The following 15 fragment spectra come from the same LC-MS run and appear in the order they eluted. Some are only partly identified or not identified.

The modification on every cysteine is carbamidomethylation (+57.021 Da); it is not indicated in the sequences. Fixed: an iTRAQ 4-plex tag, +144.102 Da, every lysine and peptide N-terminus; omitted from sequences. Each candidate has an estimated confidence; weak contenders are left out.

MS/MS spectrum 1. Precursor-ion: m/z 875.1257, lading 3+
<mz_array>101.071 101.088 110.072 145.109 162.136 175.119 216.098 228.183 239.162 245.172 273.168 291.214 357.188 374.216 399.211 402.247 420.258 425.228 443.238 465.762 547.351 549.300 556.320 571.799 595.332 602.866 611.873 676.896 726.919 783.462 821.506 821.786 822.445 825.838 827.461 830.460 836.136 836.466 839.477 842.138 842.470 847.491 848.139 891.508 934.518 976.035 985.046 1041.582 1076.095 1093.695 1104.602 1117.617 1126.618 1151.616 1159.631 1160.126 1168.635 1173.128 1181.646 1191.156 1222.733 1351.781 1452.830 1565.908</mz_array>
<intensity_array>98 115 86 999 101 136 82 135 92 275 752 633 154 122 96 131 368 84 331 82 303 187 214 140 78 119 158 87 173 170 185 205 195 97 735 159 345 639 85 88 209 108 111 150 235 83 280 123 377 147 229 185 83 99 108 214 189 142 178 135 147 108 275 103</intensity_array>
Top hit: QTS[Phospho]LTSSQLTEEKKEEK selected as M+1 (95%)
Cleavages seen: 15 of 16
Observed mass: 2622.355 Da (M+1 peak)
Assigned peaks: immonium Q 101.071, intact tag 145.109, internal-SQ 216.098, a1 245.172, b1 273.168, y1 291.214, b2-NH3 357.188, b2 374.216, y2-H2O 402.247, y2 420.258, b3-H3PO4 443.238, y5²⁺ 547.351, y3 549.300, b4-H3PO4 556.320, y6-H2O²⁺ 602.866, y6²⁺ 611.873, y8²⁺ 726.919, y9²⁺ 783.462, y4 821.506, precursor-H3PO4³⁺ 842.138, precursor-H3PO4³⁺ 13C 842.470, y10²⁺ 847.491, y12²⁺ 934.518, y13-H2O²⁺ 976.035, y13²⁺ 985.046, y14²⁺ 1041.582, y15-H3PO4²⁺ 1076.095, y5 1093.695, y16-H3PO4²⁺ 1126.618, y6 1222.733, y7 1351.781, y8 1452.830, y9 1565.908

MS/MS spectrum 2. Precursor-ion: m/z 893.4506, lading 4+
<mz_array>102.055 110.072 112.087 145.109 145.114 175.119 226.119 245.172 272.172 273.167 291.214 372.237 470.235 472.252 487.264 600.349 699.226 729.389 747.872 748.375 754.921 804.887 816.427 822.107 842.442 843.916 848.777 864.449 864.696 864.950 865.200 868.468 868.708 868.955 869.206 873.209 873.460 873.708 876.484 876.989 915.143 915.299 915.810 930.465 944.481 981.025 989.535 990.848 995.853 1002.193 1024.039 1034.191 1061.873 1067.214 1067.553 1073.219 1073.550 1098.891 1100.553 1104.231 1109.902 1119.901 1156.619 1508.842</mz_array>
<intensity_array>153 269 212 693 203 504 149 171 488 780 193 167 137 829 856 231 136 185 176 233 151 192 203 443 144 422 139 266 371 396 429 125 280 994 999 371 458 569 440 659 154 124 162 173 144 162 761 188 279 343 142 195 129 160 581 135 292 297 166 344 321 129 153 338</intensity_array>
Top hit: QVDLESNPQNRS[Phospho]PESRPGVVYSNTKFPR selected as M+1 (90%)
Cleavages seen: 13 of 27
Observed mass: 3569.773 Da (M+1 peak)
Assigned peaks: immonium E 102.055, immonium R-NH3 112.087, intact tag 145.109, y1 175.119, a1 245.172, y2 272.172, b1 273.167, b2 372.237, b3-NH3 470.235, b3 487.264, b4 600.349, b5 729.389, b12-H3PO4²⁺ 747.872, b12-H3PO4²⁺ 13C 748.375, y12²⁺ 754.921, b6 816.427, precursor-H3PO4⁴⁺ 868.708, precursor-H3PO4⁴⁺ 13C 868.955, precursor-H3PO4⁴⁺ 13C2 869.206, y14²⁺ 876.484, y14²⁺ 13C 876.989, b7 930.465, y16-NH3²⁺ 981.025, y16²⁺ 989.535, y17-H3PO4²⁺ 1024.039, y8 1156.619, y12 1508.842

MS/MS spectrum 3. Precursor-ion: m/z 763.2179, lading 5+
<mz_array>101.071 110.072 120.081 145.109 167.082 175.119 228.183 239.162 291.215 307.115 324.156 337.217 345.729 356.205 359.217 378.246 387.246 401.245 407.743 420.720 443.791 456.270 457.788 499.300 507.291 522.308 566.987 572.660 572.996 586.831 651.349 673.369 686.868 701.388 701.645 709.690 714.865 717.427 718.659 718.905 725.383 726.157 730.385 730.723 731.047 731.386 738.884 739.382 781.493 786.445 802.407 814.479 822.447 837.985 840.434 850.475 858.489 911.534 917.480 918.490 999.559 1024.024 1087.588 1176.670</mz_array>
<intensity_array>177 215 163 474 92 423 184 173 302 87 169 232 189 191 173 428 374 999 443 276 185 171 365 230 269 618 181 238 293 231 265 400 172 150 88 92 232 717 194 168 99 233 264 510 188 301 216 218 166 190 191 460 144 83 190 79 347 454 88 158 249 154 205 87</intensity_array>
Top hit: KQQQLEEEAAKPPEPEKPVS[Phospho]PPPIESK selected as M+1 (99%)
Cleavages seen: 14 of 26
Observed mass: 3811.053 Da (M+1 peak)
Assigned peaks: immonium Q 101.071, intact tag 145.109, y1 291.215, internal-PPE 324.156, b3²⁺ 337.217, y5²⁺ 359.217, y2 378.246, b4²⁺ 401.245, y6²⁺ 407.743, y7²⁺ 456.270, b5²⁺ 457.788, internal-PEK 499.300, y3 507.291, b6²⁺ 522.308, b11³⁺ 572.660, b11³⁺ 13C 572.996, b7²⁺ 586.831, b8²⁺ 651.349, b9²⁺ 686.868, y5 717.427, y6 814.479, internal-PPEPEK 822.447, y13-H3PO4²⁺ 837.985, b11²⁺ 858.489, y7 911.534, y16-H3PO4²⁺ 999.559, y10-H3PO4 1176.670

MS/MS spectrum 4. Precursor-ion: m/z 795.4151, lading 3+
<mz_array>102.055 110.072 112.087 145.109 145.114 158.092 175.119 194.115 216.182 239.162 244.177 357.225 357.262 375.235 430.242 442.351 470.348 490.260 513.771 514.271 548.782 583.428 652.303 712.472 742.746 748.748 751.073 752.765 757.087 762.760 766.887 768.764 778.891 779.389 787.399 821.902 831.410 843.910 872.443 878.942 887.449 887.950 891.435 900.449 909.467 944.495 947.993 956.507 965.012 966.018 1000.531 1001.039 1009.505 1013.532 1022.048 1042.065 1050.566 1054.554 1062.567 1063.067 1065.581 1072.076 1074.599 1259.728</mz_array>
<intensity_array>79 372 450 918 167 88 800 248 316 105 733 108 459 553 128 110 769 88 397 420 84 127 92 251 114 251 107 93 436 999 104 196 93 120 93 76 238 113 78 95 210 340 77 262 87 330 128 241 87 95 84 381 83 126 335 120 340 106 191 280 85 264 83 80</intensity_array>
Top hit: VLLLEANRHS[Phospho]PGPERDLSR selected as M+1 (85%); VLLLEAN[Deamidated]RHS[Phospho]PGPERDLSR (15%)
Cleavages seen: 9 of 18
Observed mass: 2383.223 Da (M+1 peak)
Assigned peaks (first sequence): immonium E 102.055, immonium H 110.072, immonium R-NH3 112.087, intact tag 145.109, y1-NH3 158.092, y1 175.119, a1 216.182, b1 244.177, y3-H2O 357.225, b2 357.262, y3 375.235, a3 442.351, b3 470.348, y4 490.260, y9²⁺ 513.771, y9²⁺ 13C 514.271, b4 583.428, internal-PGPERD 652.303, b5 712.472, y14-H3PO4²⁺ 787.399, y17-H3PO4²⁺ 965.012, y9-NH3 1009.505, b10-H3PO4 1259.728

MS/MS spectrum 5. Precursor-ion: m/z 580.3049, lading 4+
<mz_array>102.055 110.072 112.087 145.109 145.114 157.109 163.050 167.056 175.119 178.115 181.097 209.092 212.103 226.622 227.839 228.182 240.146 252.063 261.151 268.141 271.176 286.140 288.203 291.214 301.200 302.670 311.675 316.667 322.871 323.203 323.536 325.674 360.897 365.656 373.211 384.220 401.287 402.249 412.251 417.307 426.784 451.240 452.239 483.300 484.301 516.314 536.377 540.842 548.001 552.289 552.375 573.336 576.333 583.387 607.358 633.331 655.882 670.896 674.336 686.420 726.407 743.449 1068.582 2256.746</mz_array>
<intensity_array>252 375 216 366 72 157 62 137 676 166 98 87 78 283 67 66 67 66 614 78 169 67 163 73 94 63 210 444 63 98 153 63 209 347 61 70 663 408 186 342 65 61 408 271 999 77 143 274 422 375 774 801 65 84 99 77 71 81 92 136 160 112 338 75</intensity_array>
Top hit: T[Phospho]HSPTVEKPNNGLGDIIR selected as M+2 (55%); THS[Phospho]PTVEKPNNGLGDIIR selected as M+2 (40%)
Observed mass: 2317.190 Da (M+2 peak)
Assigned peaks (first sequence): immonium E 102.055, immonium H 110.072, immonium R-NH3 112.087, intact tag 145.109, y1-H2O 157.109, y1 175.119, b3-H3PO4²⁺ 226.622, y2-NH3 271.176, internal-SPT 286.140, y2 288.203, b5-H3PO4²⁺ 325.674, b5-H2O²⁺ 365.656, y3 401.287, b3-H3PO4 452.239, internal-KPN 484.301, y4 516.314, y5 573.336, y11²⁺ 670.896, y6 686.420, y10 1068.582

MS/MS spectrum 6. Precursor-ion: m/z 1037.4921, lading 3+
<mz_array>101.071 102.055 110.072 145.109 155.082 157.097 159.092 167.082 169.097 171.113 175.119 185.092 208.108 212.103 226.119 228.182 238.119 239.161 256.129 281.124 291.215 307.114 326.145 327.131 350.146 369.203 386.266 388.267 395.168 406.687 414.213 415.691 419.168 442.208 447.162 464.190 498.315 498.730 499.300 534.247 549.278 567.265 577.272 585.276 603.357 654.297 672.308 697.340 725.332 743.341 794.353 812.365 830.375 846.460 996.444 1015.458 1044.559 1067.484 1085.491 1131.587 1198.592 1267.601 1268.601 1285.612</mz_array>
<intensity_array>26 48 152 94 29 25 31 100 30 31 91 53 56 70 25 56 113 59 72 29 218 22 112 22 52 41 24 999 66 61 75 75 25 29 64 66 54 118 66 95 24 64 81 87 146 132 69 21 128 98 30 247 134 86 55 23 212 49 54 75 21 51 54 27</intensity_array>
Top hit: SHSESASPSALSSS[Phospho]PNNLSPTGWSQPK selected as M+2 (55%); SHSESASPS[Phospho]ALSSSPNNLSPTGWSQPK selected as M+2 (25%); SHSESASPSALSS[Phospho]SPNNLSPTGWSQPK selected as M+2 (10%)
Observed mass: 3109.454 Da (M+2 peak)
Assigned peaks (first sequence): immonium Q 101.071, immonium E 102.055, immonium H 110.072, intact tag 145.109, internal-SP-CO 157.097, immonium W 159.092, internal-SP-H2O 167.082, internal-SP 185.092, internal-PN 212.103, internal-QP 226.119, internal-ASP-H2O 238.119, internal-ASP 256.129, y1 291.215, internal-PNN 326.145, b2 369.203, y2 388.267, b7-H2O²⁺ 406.687, b7²⁺ 415.691, internal-PTGW 442.208, y3-H2O 498.315, b9-H2O²⁺ 498.730, y3-NH3 499.300, b10-H2O²⁺ 534.247, b4-H2O 567.265, b4 585.276, y4 603.357, b5-H2O 654.297, b5 672.308, b6-H2O 725.332, b6 743.341, b7-H2O 812.365, b7 830.375, y6 846.460, b9-H2O 996.444, y8 1044.559, b10-H2O 1067.484, b10 1085.491, y9 1131.587, b11 1198.592, b12-H2O 1267.601, b12-H2O 13C 1268.601, b12 1285.612

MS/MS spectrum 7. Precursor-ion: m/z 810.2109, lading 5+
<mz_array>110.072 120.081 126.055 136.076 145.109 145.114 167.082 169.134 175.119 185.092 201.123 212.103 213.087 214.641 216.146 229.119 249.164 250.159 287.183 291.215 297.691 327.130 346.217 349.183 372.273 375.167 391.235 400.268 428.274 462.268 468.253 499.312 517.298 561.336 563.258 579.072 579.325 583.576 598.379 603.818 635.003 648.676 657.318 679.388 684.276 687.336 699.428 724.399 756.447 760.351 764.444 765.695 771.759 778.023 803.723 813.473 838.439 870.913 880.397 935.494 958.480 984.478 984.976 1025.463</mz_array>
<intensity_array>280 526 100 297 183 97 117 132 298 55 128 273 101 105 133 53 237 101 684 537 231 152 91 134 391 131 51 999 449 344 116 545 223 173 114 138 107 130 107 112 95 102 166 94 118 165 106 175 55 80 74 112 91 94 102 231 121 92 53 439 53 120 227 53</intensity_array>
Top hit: AAIPPPVYEEPDRPRS[Phospho]PTGPSNSFLANM[Oxidation]GGTVAHK selected as M+2 (50%); AAIPPPVYEEPDRPRSPTGPSNS[Phospho]FLANM[Oxidation]GGTVAHK selected as M+2 (10%); AAIPPPVYEEPDRPRSPTGPS[Phospho]NSFLANM[Oxidation]GGTVAHK selected as M+2 (10%); AAIPPPVY[Phospho]EEPDRPRSPTGPSNSFLANM[Oxidation]GGTVAHK selected as M+2 (10%); other (20%)
Observed mass: 4046.018 Da (M+2 peak)
Assigned peaks (first sequence): immonium H 110.072, immonium F 120.081, immonium Y 136.076, intact tag 145.109, internal-PS-H2O 167.082, internal-PS 185.092, internal-TV 201.123, internal-PD 213.087, y2²⁺ 214.641, b1 216.146, y3²⁺ 250.159, b2 287.183, y1 291.215, a3 372.273, internal-PPPV 391.235, b3 400.268, y2 428.274, y3 499.312, y4 598.379, y5 699.428, y6 756.447, y7 813.473

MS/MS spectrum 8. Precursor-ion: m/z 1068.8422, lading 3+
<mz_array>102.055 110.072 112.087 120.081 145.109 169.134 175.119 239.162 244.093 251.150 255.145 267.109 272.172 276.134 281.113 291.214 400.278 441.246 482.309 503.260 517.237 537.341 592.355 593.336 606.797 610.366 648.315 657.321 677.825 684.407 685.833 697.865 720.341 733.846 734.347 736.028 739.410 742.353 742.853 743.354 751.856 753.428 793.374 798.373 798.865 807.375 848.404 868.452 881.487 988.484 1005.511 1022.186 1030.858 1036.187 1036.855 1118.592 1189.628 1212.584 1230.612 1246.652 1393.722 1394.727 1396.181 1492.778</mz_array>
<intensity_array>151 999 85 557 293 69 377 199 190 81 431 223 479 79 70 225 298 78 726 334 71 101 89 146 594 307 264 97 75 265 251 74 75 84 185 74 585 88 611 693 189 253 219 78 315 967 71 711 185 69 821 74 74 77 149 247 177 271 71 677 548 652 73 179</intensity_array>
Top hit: VRHFS[Phospho]QSEDTGNEVFGALHEEQPLPR selected as M+1 (90%); VRHFSQS[Phospho]EDTGNEVFGALHEEQPLPR selected as M+1 (5%)
Cleavages seen: 15 of 25
Observed mass: 3203.505 Da (M+1 peak)
Assigned peaks (first sequence): immonium E 102.055, immonium H 110.072, immonium R-NH3 112.087, immonium F 120.081, intact tag 145.109, y1 175.119, internal-NE 244.093, internal-LH 251.150, y2-NH3 255.145, internal-HE 267.109, y2 272.172, internal-FGA 276.134, b2 400.278, b6-H3PO4²⁺ 441.246, y4 482.309, y8²⁺ 503.260, b3 537.341, y5-NH3 593.336, b9-H3PO4²⁺ 606.797, y5 610.366, b10-H3PO4²⁺ 657.321, b4 684.407, b11-H3PO4²⁺ 685.833, y6 739.410, b12-H3PO4²⁺ 742.853, b12-H3PO4²⁺ 13C 743.354, b5-H3PO4 753.428, b13-H3PO4²⁺ 807.375, y7 868.452, b6-H3PO4 881.487, y8-NH3 988.484, y8 1005.511, y9 1118.592, y10 1189.628, b9-H3PO4 1212.584, y11 1246.652, y12 1393.722, y12 13C 1394.727, y13 1492.778

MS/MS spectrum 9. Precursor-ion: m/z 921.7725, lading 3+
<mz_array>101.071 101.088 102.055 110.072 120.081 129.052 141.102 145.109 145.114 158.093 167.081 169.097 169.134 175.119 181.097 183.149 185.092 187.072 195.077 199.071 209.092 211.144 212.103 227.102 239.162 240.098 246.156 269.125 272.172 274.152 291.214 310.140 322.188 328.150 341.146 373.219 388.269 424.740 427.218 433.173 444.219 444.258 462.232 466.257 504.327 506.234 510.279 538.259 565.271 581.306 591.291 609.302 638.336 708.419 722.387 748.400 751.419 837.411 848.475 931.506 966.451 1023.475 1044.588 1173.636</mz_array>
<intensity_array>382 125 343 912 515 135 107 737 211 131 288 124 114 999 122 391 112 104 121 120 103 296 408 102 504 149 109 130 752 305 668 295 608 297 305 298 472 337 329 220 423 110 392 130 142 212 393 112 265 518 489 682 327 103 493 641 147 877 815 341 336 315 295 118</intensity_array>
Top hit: ESTFLDEGPNEQEIT[Phospho]PLQHTPR selected as M+1 (95%)
Cleavages seen: 14 of 21
Observed mass: 2762.296 Da (M+1 peak)
Assigned peaks: immonium Q 101.071, immonium E 102.055, immonium H 110.072, immonium F 120.081, intact tag 145.109, y1-NH3 158.093, y1 175.119, internal-PL-CO 183.149, internal-EG 187.072, internal-PL 211.144, internal-PN 212.103, a1 246.156, internal-GPN 269.125, y2 272.172, b1 274.152, internal-PNE 341.146, y3 373.219, y7²⁺ 424.740, b3-H2O 444.219, b3 462.232, y8-H3PO4²⁺ 466.257, y4 510.279, a4 581.306, b4-H2O 591.291, b4 609.302, y5 638.336, b5 722.387, y6 751.419, b6 837.411, y7 848.475, y8-H3PO4 931.506, b7 966.451, b8 1023.475, y9-H3PO4 1044.588, y10-H3PO4 1173.636

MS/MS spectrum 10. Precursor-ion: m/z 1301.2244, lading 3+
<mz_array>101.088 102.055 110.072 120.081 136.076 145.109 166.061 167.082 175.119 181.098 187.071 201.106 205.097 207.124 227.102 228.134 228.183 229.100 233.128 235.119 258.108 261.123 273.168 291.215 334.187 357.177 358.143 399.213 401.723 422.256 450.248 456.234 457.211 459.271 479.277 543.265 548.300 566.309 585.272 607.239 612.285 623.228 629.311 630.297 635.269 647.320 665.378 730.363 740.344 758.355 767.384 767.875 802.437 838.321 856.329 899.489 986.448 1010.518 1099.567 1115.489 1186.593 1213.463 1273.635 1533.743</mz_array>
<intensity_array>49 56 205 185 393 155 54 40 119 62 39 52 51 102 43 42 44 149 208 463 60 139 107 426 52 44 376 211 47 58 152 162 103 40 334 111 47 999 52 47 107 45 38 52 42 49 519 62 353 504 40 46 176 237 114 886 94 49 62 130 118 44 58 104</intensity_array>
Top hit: QGS[Phospho]GSSQPMEVQEGYGFGSDDPYSSAEPHVSGMK selected as M+1 (90%); QGS[Phospho]GSSQPMEVQ[Deamidated]EGYGFGSDDPYSSAEPHVSGMK (5%)
Cleavages seen: 14 of 33
Observed mass: 3900.651 Da (M+1 peak)
Assigned peaks (first sequence): immonium E 102.055, immonium H 110.072, immonium F 120.081, immonium Y 136.076, intact tag 145.109, internal-EG 187.071, internal-PM-CO 201.106, internal-GF 205.097, internal-PH-CO 207.124, internal-EP 227.102, internal-VQ 228.134, internal-PM 229.100, internal-PY-CO 233.128, internal-PH 235.119, internal-QE 258.108, internal-PY 261.123, b1 273.168, y1 291.215, internal-PHV 334.187, internal-EVQ 357.177, internal-PME 358.143, b3-H3PO4 399.213, y6²⁺ 401.723, y2 422.256, y7²⁺ 450.248, b4-H3PO4 456.234, internal-PMEV 457.211, y3 479.277, b5-H3PO4 543.265, y4-H2O 548.300, y4 566.309, internal-PMEVQ 585.272, b5-H2O 623.228, b6-H3PO4 630.297, internal-PYSSAE 635.269, y5 665.378, b7-H3PO4 758.355, y13²⁺ 767.384, y6 802.437, b7-H2O 838.321, b7 856.329, y7 899.489, b9-H3PO4 986.448, y8-H2O 1010.518, y9 1099.567, b10-H3PO4 1115.489, y10 1186.593, b10 1213.463, y11 1273.635, y13 1533.743

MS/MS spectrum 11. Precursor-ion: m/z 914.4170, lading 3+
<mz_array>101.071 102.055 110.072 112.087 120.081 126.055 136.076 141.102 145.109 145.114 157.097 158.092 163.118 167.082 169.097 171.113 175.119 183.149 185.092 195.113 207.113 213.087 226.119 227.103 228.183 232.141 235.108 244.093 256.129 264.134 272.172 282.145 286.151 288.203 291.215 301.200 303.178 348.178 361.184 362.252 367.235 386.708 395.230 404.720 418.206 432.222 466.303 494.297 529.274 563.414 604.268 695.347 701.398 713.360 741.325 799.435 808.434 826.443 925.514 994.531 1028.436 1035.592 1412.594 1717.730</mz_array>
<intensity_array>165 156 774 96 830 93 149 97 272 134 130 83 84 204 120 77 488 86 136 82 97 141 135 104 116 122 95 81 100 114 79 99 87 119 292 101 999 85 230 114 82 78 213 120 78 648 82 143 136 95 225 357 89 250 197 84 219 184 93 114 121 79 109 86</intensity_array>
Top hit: SEAPPSLVSFAVS[Phospho]SEGTEHGEDQR selected as M+1 (40%); SEAPPSLVSFAVSS[Phospho]EGTEHGEDQR selected as M+1 (40%); SEAPPSLVS[Phospho]FAVSSEGTEHGEDQR selected as M+1 (15%)
Observed mass: 2740.229 Da (M+1 peak)
Assigned peaks (first sequence): immonium Q 101.071, immonium E 102.055, immonium H 110.072, immonium R-NH3 112.087, immonium F 120.081, internal-AP-CO 141.102, intact tag 145.109, internal-PS-CO 157.097, y1-NH3 158.092, internal-PS-H2O 167.082, internal-AP 169.097, internal-AV 171.113, y1 175.119, internal-PS 185.092, internal-PP 195.113, internal-SF-CO 207.113, b1 232.141, internal-SF 235.108, internal-DQ 244.093, internal-PPS-H2O 264.134, internal-PPS 282.145, y2-NH3 286.151, y2 303.178, b2 361.184, internal-PPSL 395.230, y3 418.206, b3 432.222, internal-PPSLV 494.297, b4 529.274, y5 604.268, b6-H2O 695.347, b6 713.360, y6 741.325, b7-H2O 808.434, b7 826.443, b8 925.514, b9-H2O 994.531, y9 1028.436, y13-H3PO4 1412.594, y16-H3PO4 1717.730

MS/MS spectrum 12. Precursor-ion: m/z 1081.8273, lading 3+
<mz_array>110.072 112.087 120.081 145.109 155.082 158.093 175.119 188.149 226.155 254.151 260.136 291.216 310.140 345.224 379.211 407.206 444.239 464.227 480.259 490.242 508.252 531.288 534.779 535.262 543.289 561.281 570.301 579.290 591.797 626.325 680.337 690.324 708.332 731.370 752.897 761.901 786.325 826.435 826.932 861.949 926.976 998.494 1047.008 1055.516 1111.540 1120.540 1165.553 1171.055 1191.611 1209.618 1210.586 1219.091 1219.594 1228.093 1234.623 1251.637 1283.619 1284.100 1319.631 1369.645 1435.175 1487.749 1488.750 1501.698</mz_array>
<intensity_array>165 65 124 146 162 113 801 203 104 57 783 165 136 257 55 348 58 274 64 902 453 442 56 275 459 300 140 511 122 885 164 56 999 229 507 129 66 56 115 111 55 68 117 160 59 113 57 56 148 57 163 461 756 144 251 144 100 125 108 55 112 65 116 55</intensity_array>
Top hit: DFTAEPTENGSEAFPGVPS[Phospho]PTRAEGEAVR selected as M+1 (98%)
Cleavages seen: 11 of 28
Observed mass: 3242.460 Da (M+1 peak)
Assigned peaks: immonium R-NH3 112.087, immonium F 120.081, intact tag 145.109, internal-PG 155.082, y1-NH3 158.093, y1 175.119, internal-PGV 254.151, b1 260.136, y3 345.224, a2 379.211, b2 407.206, y8²⁺ 444.239, a3 480.259, b3-H2O 490.242, b3 508.252, y5 531.288, y10-NH3²⁺ 534.779, y10²⁺ 543.289, b4-H2O 561.281, b4 579.290, y12-H3PO4²⁺ 626.325, a5 680.337, b5-H2O 690.324, b5 708.332, y7 731.370, y15-H3PO4²⁺ 752.897, y16-H3PO4²⁺ 826.435, y16-H3PO4²⁺ 13C 826.932, y17-H3PO4²⁺ 861.949, y20-H3PO4²⁺ 998.494, y21-H3PO4²⁺ 1055.516, y24-H3PO4²⁺ 1219.091, y24-H3PO4²⁺ 13C 1219.594, y12-H3PO4 1251.637, y25-H3PO4²⁺ 1283.619, y27-H3PO4²⁺ 1369.645

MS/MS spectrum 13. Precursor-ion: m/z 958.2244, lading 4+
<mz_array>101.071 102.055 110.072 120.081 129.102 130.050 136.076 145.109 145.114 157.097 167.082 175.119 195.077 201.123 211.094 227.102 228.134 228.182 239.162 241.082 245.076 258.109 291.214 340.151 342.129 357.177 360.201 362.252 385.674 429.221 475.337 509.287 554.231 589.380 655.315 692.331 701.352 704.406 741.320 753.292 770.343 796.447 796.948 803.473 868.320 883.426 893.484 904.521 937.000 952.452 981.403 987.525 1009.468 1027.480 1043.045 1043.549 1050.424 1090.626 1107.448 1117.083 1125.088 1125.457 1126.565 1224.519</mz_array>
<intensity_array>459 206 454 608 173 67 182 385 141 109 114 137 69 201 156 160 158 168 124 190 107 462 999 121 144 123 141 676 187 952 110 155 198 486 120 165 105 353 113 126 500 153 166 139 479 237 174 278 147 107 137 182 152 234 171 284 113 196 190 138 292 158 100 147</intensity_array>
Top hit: SQS[Phospho]PEDLSGVQEVFQTSGHNKDSVTVDNLAK selected as M+1 (98%)
Cleavages seen: 19 of 30
Observed mass: 3828.868 Da (M+1 peak)
Assigned peaks: immonium Q 101.071, immonium E 102.055, immonium H 110.072, immonium F 120.081, internal-GV-CO 129.102, intact tag 145.109, internal-GV 157.097, internal-LS 201.123, internal-PE 227.102, internal-VQ 228.134, internal-ED 245.076, internal-QE 258.109, y1 291.214, internal-PED 342.129, internal-VQE 357.177, b2 360.201, y2 362.252, b3-H3PO4 429.221, y3 475.337, y4 589.380, b5-H3PO4 655.315, y5 704.406, b5 753.292, b6-H3PO4 770.343, y12²⁺ 796.447, y12²⁺ 13C 796.948, y6 803.473, b6 868.320, b7-H3PO4 883.426, y14²⁺ 893.484, y7 904.521, y15²⁺ 937.000, b7 981.403, y16²⁺ 987.525, b25³⁺ 1009.468, b9-H3PO4 1027.480, y17-NH3²⁺ 1043.045, y17-NH3²⁺ 13C 1043.549, b8-H2O 1050.424, y9 1090.626, b9-H2O 1107.448, y18²⁺ 1125.088, b9 1125.457, b10 1224.519

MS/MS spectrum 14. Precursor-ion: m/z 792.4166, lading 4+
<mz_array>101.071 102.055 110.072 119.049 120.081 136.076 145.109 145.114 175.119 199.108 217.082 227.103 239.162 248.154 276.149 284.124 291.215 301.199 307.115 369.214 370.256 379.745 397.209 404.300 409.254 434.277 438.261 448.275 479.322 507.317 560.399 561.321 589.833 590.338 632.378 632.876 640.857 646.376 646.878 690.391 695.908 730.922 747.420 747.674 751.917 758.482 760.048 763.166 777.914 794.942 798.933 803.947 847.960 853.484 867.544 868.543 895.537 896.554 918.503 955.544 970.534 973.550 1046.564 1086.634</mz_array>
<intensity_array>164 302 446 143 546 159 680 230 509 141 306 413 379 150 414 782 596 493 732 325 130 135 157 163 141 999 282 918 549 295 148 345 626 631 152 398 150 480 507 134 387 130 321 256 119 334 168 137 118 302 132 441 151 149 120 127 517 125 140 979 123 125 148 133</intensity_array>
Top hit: MLPKHPEGIVSEVEM[Oxidation]LSS[Phospho]QERIK selected as M+1 (70%); MLPKHPEGIVSEVEM[Oxidation]LS[Phospho]SQERIK selected as M+1 (25%)
Observed mass: 3165.637 Da (M+1 peak)
Assigned peaks (first sequence): immonium Q 101.071, immonium E 102.055, immonium H 110.072, intact tag 145.109, a1 248.154, b1 276.149, internal-PEG 284.124, y1 291.215, b4²⁺ 379.745, internal-PEGI 397.209, y2 404.300, y5²⁺ 409.254, b5²⁺ 448.275, internal-PKH 507.317, y3 560.399, b7²⁺ 561.321, b8²⁺ 589.833, b8²⁺ 13C 590.338, b9²⁺ 646.376, b9²⁺ 13C 646.878, b10²⁺ 695.908, b4 758.482, b12-H2O²⁺ 794.942, b12²⁺ 803.947, b13²⁺ 853.484, a5 867.544, a5 13C 868.543, b5 895.537, y7-H3PO4 973.550, y8-H3PO4 1086.634

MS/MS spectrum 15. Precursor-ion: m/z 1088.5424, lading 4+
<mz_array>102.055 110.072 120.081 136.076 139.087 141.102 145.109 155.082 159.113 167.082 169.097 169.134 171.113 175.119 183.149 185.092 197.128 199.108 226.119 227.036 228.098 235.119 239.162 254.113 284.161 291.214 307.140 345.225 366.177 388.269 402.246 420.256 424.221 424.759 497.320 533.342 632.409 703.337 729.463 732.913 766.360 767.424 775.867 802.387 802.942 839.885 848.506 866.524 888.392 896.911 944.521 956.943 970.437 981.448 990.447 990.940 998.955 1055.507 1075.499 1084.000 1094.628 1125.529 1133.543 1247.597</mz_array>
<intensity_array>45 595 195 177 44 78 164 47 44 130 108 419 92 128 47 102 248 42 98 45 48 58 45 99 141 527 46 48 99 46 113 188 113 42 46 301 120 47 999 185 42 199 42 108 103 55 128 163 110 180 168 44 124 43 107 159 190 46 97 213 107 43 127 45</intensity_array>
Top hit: NRGTGFNQNNGTGSENFGLGVVPVSAS[Phospho]PSSVEVHPVLEK selected as M+1 (95%)
Cleavages seen: 17 of 38
Observed mass: 4350.140 Da (M+1 peak)
Assigned peaks: immonium E 102.055, immonium H 110.072, immonium F 120.081, intact tag 145.109, internal-PS-H2O 167.082, internal-VP-CO 169.134, internal-GL 171.113, internal-PS 185.092, internal-VP 197.128, internal-HP 235.119, internal-PVS 284.161, y1 291.214, internal-EVH 366.177, y2-H2O 402.246, y2 420.256, y6-H2O²⁺ 424.759, y3 533.342, y4 632.409, b12²⁺ 703.337, y5 729.463, y12²⁺ 732.913, b14-H2O²⁺ 766.360, y13-H3PO4²⁺ 767.424, y14-H3PO4²⁺ 802.942, b15²⁺ 839.885, y6-H2O 848.506, y6 866.524, b16-NH3²⁺ 888.392, b16²⁺ 896.911, y17-H3PO4²⁺ 944.521, b17²⁺ 970.437, b18-NH3²⁺ 990.447, b18-NH3²⁺ 13C 990.940, b18²⁺ 998.955, b19²⁺ 1055.507, b20-NH3²⁺ 1075.499, b20²⁺ 1084.000, y8 1094.628, b9 1133.543, b10 1247.597

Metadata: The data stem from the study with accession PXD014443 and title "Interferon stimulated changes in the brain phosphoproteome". Organism(s): Mus musculus. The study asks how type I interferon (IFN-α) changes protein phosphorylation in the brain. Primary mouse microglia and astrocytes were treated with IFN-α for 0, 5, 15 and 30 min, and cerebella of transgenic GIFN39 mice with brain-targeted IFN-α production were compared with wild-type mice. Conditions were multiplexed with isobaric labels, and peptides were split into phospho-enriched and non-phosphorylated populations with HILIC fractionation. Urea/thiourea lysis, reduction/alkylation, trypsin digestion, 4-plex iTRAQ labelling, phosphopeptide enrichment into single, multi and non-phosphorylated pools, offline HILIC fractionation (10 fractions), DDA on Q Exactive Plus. The protease here was trypsin.